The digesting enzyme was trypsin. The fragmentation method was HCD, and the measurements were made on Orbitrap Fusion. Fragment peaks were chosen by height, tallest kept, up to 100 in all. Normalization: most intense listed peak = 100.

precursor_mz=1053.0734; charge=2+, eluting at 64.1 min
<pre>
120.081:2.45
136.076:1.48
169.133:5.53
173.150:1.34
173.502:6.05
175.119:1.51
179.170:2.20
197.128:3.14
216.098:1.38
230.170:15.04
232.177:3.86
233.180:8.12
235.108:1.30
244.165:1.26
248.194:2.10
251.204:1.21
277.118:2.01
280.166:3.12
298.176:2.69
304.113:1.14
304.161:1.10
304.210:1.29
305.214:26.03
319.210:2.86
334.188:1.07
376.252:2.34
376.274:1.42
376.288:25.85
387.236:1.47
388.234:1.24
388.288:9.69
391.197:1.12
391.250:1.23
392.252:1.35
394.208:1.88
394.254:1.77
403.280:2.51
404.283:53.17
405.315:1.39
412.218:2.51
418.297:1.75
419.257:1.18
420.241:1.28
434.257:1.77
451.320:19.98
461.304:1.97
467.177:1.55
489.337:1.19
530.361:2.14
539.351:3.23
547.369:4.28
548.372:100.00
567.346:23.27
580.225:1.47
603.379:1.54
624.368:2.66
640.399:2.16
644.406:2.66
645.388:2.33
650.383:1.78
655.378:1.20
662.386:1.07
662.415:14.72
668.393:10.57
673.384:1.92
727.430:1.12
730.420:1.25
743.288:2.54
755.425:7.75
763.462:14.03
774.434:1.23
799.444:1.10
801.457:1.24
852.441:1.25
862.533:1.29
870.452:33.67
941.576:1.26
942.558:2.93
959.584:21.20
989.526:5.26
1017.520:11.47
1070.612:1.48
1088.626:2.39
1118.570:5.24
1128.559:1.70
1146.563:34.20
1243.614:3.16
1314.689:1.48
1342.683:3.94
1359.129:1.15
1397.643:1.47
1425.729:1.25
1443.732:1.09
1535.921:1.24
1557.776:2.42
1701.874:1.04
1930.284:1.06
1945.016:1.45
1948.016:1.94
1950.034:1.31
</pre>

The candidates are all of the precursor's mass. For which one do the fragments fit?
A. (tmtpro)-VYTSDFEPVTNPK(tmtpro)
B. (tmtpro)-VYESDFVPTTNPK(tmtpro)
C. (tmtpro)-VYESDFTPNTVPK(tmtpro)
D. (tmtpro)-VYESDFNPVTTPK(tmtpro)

Choice A, (tmtpro)-VYTSDFEPVTNPK(tmtpro).

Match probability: 0.99
Labelled peaks: 120.08 [imm(F)]; 136.08 [imm(Y)]; 169.13 [int(PV-CO)]; 197.13 [int(PV)]; 216.10 [int(TN)]; 277.12 [int(FE)]; 280.17 [int(PVT-H2O)]; 298.18 [int(PVT)]; 304.11 [int(TSD)]; 305.21 [tag ion]; 376.29 [a1]; 404.28 [b1]; 412.22 [int(PVTN)]; 451.32 [y1]; 467.18 [int(YTSD)]; 530.36 [y2-H2O]; 539.35 [a2]; 548.37 [y2]; 567.35 [b2]; 640.40 [a3]; 644.41 [y3-H2O]; 645.39 [y3-NH3]; 650.38 [b3-H2O]; 662.42 [y3]; 668.39 [b3]; 727.43 [a4]; 755.43 [b4]; 763.46 [y4]; 852.44 [b5-H2O]; 862.53 [y5]; 870.45 [b5]; 941.58 [y6-H2O]; 942.56 [y6-NH3]; 959.58 [y6]; 989.53 [a6]; 1017.52 [b6]; 1070.61 [y7-H2O]; 1088.63 [y7]; 1118.57 [a7]; 1128.56 [b7-H2O]; 1146.56 [b7]; 1243.61 [b8]; 1314.69 [a9]; 1342.68 [b9]; 1425.73 [b10-H2O]; 1443.73 [b10]; 1557.78 [b11]; 1701.87 [y12]